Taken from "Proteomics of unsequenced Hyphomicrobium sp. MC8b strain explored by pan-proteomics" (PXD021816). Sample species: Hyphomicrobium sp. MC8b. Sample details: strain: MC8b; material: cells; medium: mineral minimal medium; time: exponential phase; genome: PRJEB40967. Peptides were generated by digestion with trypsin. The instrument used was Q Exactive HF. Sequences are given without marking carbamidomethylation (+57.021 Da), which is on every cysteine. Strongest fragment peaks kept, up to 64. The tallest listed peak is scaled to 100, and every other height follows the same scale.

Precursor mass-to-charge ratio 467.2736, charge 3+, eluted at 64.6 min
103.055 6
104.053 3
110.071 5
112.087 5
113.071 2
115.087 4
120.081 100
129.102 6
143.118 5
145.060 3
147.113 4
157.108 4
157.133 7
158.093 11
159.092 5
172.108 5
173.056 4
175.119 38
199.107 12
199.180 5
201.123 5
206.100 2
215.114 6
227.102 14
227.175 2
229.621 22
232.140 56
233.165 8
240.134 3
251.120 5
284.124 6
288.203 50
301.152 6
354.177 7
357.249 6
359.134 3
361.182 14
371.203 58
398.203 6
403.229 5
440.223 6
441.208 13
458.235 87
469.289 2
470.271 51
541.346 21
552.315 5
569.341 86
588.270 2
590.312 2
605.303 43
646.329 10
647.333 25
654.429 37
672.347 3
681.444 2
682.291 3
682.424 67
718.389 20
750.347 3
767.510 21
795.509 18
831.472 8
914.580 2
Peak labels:
y1 +R: 175.119
y2 +G: 232.140
y3 +E: 361.182
y4 +P: 458.235
y4^2: 229.621
y5 +F: 605.303
y6 +L: 718.389
y7 +I: 831.472
b3 +RVD: 371.203
b4 +V: 470.271
b5 +V: 569.341
b6 +I: 682.424
b7 +L: 795.509
y1-18: 157.108
y1-17: 158.093
y2-17: 215.114
y4-18: 440.223
y4-17: 441.208
b2-17^2: 120.081
b3-17: 354.177
b5-17: 552.315
a5: 541.346
a6: 654.429
a7: 767.510
internal PE-28: 199.107
internal IL-28: 199.180
internal PE: 227.102
internal IL: 227.175
internal PEG: 284.124
imm R-17: 112.087
Sequence: RVDVVILFPEGR
Reliability: 99%
Runners-up: n/a
Elemental formula: C64H106N18O17; Explained intensity: 80%; Source protein: Threonine synthase (SAMN04488557_2877, A0A1I7NQL9); Location: 157-168; Termini: one end was not made by the enzyme; Residues whose order the peaks leave open: R1-D3